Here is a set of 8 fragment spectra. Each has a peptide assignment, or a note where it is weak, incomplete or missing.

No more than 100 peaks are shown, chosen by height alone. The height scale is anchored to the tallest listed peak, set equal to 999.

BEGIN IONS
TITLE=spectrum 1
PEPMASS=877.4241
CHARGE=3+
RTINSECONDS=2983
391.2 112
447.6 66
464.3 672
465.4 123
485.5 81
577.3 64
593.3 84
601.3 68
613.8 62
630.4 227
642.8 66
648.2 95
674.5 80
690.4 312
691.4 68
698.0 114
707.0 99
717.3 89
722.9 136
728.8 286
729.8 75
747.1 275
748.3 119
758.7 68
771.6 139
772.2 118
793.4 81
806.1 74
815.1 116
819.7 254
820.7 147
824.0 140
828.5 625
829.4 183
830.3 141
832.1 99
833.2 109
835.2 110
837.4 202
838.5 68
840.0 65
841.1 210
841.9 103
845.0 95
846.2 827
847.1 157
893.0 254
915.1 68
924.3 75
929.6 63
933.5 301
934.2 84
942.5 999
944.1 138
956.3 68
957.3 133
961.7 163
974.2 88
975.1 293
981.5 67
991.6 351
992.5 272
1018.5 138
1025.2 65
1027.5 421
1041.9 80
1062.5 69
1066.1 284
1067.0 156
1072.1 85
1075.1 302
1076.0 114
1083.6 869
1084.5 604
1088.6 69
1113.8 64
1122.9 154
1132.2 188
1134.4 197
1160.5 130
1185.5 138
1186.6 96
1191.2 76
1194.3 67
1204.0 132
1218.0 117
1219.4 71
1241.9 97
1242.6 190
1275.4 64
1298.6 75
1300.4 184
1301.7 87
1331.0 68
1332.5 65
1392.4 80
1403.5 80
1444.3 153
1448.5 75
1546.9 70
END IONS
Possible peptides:
1) EEQNFVVQNEINN[Deamidated]M[Oxidation]SFLITDTK [50%]
2) EEQNFVVQNEIN[Deamidated]NM[Oxidation]SFLITDTK [40%]
Species: Mus musculus
Ion assignments (first sequence): y4 = 464.3; y4 13C = 465.4; y5 = 577.3; b5 = 648.2; y6 = 690.4; y6 13C = 691.4; b12^2+ = 722.9; b6 = 747.1; b6 13C = 748.3; y7 = 837.4; y7 13C = 838.5; b14-H2O^2+ = 845.0; b7 = 846.2; b7 13C = 847.1; y15^2+ = 893.0; y8 = 924.3; y16-H2O^2+ = 933.5; y16^2+ = 942.5; b8-H2O = 956.3; b8-NH3 = 957.3; b8 = 974.2; y17^2+ = 991.6; b17-H2O^2+ = 1018.5; b17^2+ = 1027.5; b18-H2O^2+ = 1075.1; b18^2+ = 1083.6; b9 = 1088.6; y19^2+ = 1122.9; b19^2+ = 1134.4; y11 = 1300.4

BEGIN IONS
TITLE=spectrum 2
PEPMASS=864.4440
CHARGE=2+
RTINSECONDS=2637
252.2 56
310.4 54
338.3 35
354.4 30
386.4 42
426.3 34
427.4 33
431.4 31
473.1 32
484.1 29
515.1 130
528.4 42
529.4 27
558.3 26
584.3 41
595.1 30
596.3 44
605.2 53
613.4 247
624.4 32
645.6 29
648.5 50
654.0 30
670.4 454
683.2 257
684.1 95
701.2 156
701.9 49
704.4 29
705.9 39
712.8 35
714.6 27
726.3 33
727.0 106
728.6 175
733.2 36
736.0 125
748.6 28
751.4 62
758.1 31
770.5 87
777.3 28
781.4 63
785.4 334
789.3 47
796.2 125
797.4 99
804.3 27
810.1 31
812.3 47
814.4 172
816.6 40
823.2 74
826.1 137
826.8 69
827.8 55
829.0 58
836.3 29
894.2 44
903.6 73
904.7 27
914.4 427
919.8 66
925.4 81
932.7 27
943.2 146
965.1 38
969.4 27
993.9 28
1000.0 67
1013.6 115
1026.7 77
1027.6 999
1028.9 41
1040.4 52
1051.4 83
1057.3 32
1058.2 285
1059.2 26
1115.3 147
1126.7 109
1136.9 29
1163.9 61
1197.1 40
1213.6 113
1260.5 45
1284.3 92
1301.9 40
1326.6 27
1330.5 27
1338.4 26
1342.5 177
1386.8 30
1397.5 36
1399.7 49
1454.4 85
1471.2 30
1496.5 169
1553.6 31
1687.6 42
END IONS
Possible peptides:
1) WAQESVIEDPE[Carbamidomethyl]LVR [20%]
2) WAQESVIED[Carbamidomethyl]PELVR [15%]
Ion assignments (first sequence): b4 = 515.1; b5-H2O = 584.3; y5 = 670.4; b6-H2O = 683.2; b6-H2O 13C = 684.1; b6 = 701.2; y12-H2O^2+ = 727.0; y12^2+ = 736.0; y6 = 785.4; b7-H2O = 796.2; b7 = 814.4; y7 = 914.4; b8-H2O = 925.4; b8 = 943.2; y8 = 1027.6; b9-H2O = 1040.4; b9 = 1058.2; b9 13C = 1059.2; y9 = 1126.7; y10 = 1213.6; y11 = 1342.5; b12 = 1454.4; b13 = 1553.6

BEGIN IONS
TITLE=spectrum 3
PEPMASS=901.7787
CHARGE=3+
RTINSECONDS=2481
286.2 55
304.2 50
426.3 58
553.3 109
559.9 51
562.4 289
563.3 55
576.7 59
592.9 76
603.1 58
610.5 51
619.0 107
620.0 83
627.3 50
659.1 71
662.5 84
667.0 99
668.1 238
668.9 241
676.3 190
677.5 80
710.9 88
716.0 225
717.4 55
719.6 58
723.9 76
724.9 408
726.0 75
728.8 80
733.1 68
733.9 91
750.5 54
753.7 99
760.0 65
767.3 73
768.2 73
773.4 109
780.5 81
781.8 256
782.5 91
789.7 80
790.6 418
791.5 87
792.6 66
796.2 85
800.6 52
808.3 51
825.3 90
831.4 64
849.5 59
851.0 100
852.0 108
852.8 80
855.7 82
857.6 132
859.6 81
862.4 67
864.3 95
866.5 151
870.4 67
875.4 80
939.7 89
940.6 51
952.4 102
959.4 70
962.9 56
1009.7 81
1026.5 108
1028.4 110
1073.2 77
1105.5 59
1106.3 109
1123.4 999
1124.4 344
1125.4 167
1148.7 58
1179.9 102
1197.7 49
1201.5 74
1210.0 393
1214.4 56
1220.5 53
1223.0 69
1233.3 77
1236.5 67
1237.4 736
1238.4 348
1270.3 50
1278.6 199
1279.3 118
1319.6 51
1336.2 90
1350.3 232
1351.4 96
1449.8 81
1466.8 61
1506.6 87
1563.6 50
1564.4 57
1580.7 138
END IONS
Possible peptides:
1) QRPGQGLEW[Dioxidation]IGVINPGSGGTNYNEK [85%]
Modified residues: dioxidation on W9
Calculated mass: 2702.3049 Da
Ion assignments: y4 = 553.3; y11^2+ = 562.4; y13-H2O^2+ or y5 = 667.0; y13^2+ = 676.3; b12^2+ = 677.5; b13-H2O^2+ or y14^2+ = 724.9; b13^2+ = 733.9; y15^2+ = 753.7; b14-H2O^2+ = 781.8; b14^2+ = 790.6; y7-NH3 = 808.3; y7 = 825.3; y8-H2O = 864.3; b8 = 866.5; y9-NH3 = 952.4; y10 = 1026.5; y11 = 1123.4; y11 13C = 1124.4; b10 = 1197.7; y23^2+ = 1210.0; y12-NH3 = 1220.5; b11-H2O = 1236.5; y12 = 1237.4; y12 13C = 1238.4; b24^2+ or y24-H2O^2+ = 1279.3; y14 or b13-NH3 = 1449.8; b13 = 1466.8; y15 = 1506.6; b14 = 1580.7

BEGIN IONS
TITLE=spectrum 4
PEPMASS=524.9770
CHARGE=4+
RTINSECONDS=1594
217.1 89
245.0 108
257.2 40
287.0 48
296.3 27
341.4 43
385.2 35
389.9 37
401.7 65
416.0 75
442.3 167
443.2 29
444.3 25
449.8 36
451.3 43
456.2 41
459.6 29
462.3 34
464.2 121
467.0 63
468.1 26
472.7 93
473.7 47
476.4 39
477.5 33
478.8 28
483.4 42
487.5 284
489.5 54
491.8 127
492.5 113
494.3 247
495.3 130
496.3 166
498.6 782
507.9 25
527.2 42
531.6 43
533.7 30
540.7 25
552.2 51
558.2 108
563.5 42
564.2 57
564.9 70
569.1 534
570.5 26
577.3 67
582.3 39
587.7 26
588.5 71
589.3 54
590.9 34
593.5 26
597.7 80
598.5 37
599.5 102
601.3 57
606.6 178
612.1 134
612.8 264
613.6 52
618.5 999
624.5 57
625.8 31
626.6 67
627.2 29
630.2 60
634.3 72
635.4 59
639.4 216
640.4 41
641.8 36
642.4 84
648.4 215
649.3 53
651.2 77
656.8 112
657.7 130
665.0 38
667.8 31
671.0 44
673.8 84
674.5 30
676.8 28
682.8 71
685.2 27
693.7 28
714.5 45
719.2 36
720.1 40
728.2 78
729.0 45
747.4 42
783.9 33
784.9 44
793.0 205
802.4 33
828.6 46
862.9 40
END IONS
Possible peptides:
1) DEYERHNSYTC[Carbamidomethyl]EATH[Carbamidomethyl]K [85%]
Modified residues: carbamidomethylation on C11 and carbamidomethylation on H15
Calculated mass: 2095.8654 Da
Ion assignments: a2 = 217.1; b2 = 245.0; y3 = 442.3; y3 13C = 443.2; b7^2+ = 472.7; y4-NH3 = 496.3; b9^2+ = 597.7; y14^3+ = 618.5; b10-H2O^2+ = 639.4; y5 = 642.4; b10^2+ = 648.4; b12^2+ = 793.0

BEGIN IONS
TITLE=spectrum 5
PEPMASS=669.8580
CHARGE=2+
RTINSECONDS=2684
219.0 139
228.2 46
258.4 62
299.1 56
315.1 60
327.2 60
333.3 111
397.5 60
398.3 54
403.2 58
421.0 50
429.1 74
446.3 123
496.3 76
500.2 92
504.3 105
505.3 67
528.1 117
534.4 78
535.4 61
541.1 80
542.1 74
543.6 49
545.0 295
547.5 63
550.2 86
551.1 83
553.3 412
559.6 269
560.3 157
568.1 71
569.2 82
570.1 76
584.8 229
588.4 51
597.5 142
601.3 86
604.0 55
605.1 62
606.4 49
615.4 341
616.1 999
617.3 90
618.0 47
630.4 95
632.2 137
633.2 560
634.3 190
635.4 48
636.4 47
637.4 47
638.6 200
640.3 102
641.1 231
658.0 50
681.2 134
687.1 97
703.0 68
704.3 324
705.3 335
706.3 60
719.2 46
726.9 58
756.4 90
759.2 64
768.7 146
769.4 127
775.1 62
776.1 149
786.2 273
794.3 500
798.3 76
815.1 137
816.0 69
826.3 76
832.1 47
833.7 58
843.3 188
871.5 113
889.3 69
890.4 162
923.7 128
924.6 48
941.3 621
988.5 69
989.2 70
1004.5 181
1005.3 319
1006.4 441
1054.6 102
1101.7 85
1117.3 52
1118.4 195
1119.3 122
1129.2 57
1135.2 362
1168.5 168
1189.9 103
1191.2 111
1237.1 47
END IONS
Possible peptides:
1) AVNLFLQGYE[Carbamidomethyl]K [60%]
2) AVNLFLQGYEK[Carbamidomethyl] [15%]
Ion assignments (first sequence): y2-H2O = 315.1; y6^2+ = 397.5; b5-NH3 or y8^2+ = 528.1; b5 = 545.0; y4 = 553.3; y9^2+ = 584.8; b6-H2O = 640.3; y5 = 681.2; b7-NH3 = 769.4; b7 = 786.2; y6 = 794.3; b8-NH3 = 826.3; b8 = 843.3; y7 = 941.3; b9-H2O = 988.5; b9 = 1006.4; y8 = 1054.6; y9 = 1168.5

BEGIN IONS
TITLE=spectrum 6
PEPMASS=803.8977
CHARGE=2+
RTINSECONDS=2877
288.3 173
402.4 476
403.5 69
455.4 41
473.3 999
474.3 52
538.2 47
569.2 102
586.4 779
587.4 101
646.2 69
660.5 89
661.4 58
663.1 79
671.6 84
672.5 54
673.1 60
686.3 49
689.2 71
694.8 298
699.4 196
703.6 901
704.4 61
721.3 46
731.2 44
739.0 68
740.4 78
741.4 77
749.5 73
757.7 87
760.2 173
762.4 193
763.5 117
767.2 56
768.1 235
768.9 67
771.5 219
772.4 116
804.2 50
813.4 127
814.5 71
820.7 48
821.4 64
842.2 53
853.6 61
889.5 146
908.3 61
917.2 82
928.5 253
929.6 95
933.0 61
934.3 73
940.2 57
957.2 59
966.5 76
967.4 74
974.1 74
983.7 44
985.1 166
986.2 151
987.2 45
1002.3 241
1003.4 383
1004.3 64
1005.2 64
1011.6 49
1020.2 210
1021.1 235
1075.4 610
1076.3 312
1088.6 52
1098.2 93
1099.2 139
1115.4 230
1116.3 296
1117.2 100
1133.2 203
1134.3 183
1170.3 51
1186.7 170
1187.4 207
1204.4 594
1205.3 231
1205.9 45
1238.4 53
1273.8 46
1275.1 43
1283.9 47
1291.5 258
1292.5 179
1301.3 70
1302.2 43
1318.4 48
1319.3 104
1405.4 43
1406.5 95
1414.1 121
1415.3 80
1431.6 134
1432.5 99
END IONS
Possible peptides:
1) SLN[Deamidated]SEM[Oxidation]DNILANLR [90%]
Modified residues: deamidation on N3 and oxidation on M6
Calculated mass: 1605.7668 Da
Species: Mus musculus
Ion assignments: y3 = 402.4; y3 13C = 403.5; y4 = 473.3; y4 13C = 474.3; y9^2+ = 538.2; y5-NH3 = 569.2; y5 = 586.4; y5 13C = 587.4; y11^2+ = 646.2; y6 = 699.4; y12^2+ = 703.6; y13^2+ = 760.2; y7 = 813.4; y7 13C = 814.5; b8 = 908.3; y8 = 928.5; y8 13C = 929.6; b9-H2O = 1003.4; b9 = 1021.1; y9 = 1075.4; y9 13C = 1076.3; b10-H2O = 1116.3; b10-H2O 13C = 1117.2; b11-H2O or y10-NH3 = 1187.4; y10 = 1204.4; y11 = 1291.5; y11 13C = 1292.5; b12 = 1319.3; y12 = 1406.5

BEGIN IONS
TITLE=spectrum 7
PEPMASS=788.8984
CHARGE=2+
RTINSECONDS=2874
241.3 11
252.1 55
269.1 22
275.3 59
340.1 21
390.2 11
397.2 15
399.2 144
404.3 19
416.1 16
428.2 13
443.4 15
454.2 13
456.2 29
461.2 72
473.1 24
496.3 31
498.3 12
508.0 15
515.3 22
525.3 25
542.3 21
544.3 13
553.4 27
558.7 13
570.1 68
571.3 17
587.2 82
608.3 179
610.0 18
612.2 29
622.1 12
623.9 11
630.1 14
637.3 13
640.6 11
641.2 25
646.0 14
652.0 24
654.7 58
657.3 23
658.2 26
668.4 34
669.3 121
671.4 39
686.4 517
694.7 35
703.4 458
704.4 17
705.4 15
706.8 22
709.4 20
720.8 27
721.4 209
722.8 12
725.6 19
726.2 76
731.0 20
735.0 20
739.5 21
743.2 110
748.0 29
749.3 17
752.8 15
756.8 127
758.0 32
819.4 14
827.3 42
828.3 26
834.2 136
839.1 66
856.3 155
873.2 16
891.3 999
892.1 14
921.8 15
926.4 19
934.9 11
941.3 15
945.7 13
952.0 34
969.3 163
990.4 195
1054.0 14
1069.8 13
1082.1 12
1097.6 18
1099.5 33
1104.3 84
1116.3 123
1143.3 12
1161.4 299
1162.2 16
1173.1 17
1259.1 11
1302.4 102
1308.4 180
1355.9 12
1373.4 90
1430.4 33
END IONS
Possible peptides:
1) [Carbamidomethyl]-NPFGNVGLLM[Oxidation]GEAGK [50%]
Ion assignments: b2-NH3 = 252.1; b2 = 269.1; y3 = 275.3; b3-NH3 = 399.2; b4-NH3 = 456.2; y5 = 461.2; b4 = 473.1; b5-NH3 = 570.1; b5-NH3 13C = 571.3; b5 = 587.2; y6 = 608.3; y13^2+ = 654.7; a6 = 658.2; b6-NH3 = 669.3; b6 = 686.4; y14^2+ = 703.4; y7 = 721.4; b7-NH3 = 726.2; b7 = 743.2; y8 = 834.2; b8-NH3 = 839.1; b8 = 856.3; y9 = 891.3; b9 = 969.3; y10 = 990.4; b10-NH3 = 1099.5; y11 = 1104.3; b10 = 1116.3; y12 = 1161.4; y12 13C = 1162.2; b12 = 1302.4; y13 = 1308.4; b13 = 1373.4; b14 = 1430.4

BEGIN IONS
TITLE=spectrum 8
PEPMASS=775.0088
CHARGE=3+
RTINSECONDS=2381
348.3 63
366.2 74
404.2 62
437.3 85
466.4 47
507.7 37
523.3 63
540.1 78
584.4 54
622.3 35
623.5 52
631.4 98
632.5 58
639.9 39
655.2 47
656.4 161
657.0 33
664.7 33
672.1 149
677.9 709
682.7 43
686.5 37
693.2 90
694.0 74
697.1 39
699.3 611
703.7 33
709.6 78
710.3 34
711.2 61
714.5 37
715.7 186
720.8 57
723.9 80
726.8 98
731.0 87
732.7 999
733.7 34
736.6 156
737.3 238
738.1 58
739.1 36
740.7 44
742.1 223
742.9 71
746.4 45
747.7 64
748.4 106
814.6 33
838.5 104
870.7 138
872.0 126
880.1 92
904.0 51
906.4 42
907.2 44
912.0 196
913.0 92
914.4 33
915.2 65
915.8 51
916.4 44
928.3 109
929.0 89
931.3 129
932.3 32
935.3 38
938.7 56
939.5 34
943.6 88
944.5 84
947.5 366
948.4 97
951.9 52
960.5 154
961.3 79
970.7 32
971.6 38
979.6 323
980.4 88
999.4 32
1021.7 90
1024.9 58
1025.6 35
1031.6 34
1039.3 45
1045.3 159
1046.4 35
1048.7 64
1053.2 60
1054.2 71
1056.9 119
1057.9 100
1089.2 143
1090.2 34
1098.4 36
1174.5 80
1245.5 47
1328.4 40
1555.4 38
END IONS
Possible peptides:
1) DLHAM[Oxidation]AEMM[Dioxidation]AENYHNIWAK [50%]
2) DLHAM[Oxidation]AEM[Dioxidation]MAENYHNIWAK [35%]
Species: Mus musculus
Ion assignments (first sequence): b3 = 366.2; y3 = 404.2; b4 = 437.3; b11^2+ = 639.9; b6 = 655.2; y17^3+ = 699.3; y18^3+ = 736.6; y14^2+ = 870.7; b15^2+ = 904.0; y7-NH3 = 914.4; b8 = 915.2; y7 = 931.3; y7 13C = 932.3; y15^2+ = 943.6; b16^2+ = 960.5; y16^2+ = 979.6; y8 = 1045.3; y8 13C = 1046.4; b18^2+ = 1089.2; y9 = 1174.5; y10 = 1245.5; b13 = 1555.4

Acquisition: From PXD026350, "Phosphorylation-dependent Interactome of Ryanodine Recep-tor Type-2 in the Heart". The sample was taken from Mus musculus. The study maps proteins that bind the cardiac ryanodine receptor RyR2 in mouse ventricles and asks how phosphorylation at serine 2814 changes these interactions. Wild-type ventricular lysates were pulled down with anti-RyR2 antibody, IgG isotype control or beads only. Parallel anti-RyR2 pull-downs were done from wild-type, S2814A (non-phosphorylatable) and S2814D (phosphomimetic) knock-in mice. Conditions of this sample: material: heart ventricle lysate. Proteolysis was carried out with trypsin. Instrument used: LTQ Orbitrap Discovery. Fragmentation used: CID. Low-resolution MS/MS; allow 0.5 m/z on fragment masses.